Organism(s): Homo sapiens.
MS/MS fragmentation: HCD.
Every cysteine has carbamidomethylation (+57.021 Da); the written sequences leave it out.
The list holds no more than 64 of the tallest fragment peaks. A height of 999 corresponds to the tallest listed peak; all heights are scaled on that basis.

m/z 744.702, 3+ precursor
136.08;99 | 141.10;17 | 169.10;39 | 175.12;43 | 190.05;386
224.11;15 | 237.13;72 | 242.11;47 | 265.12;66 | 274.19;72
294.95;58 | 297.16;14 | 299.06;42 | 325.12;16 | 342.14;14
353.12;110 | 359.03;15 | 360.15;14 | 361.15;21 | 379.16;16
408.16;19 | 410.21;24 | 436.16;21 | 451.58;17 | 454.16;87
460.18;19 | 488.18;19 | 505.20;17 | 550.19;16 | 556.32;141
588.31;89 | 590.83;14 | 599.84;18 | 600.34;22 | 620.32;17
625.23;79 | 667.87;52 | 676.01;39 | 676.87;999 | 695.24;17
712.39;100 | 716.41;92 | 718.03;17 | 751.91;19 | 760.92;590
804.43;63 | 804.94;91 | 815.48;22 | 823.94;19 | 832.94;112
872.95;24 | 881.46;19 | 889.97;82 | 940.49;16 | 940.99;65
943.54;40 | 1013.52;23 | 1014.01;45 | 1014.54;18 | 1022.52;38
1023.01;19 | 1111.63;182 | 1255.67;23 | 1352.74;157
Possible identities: {"[+42.0106]-M[+15.9949]YTNGSPAPGSPAQVKGQEVR": "confident, 99%"}
Molecular formula: C94H150N28O33S
Bond coverage: 16 of 20
Protein: 55 kDa erythrocyte membrane protein (MPP1, Q00013)
Position in protein: 47-67
Species: Homo sapiens
Observed mass: 2231.084 Da
Peak annotations:
y1	175.12
y2	274.19
y5	588.31
y6	716.41
y7	815.48
y8	943.54
y10	1111.63
y10++	556.32
y11++	599.84
y13	1352.74
y13++	676.87
y14++	712.39
y15++	760.92
y16++	804.43
y17++	832.94
y18++	889.97
y19++	940.49
b1	190.05
b2	353.12
b3	454.16
b5	625.23
y11-H2O++	590.83
y13-H2O++	667.87
y15-H2O++	751.91
y17-H2O++	823.94
y18-NH3++	881.46
y20-NH3++	1013.52
b3-H2O	436.16
b6-NH3	695.24
a2	325.12
int(PA-CO)	141.10
int(PA)	169.10
int(GSP-H2O)	224.11
int(YT-CO)	237.13
int(GSP)	242.11
int(YT)	265.12
int(PAQ)	297.16
int(TNGS)	360.15
int(YTN-H2O)	361.15
int(YTN)	379.16
int(PAPGS)	410.21
Y immonium	136.08
y11++ isotope	600.34
y16++ isotope	804.94
y20-NH3++ isotope	1014.01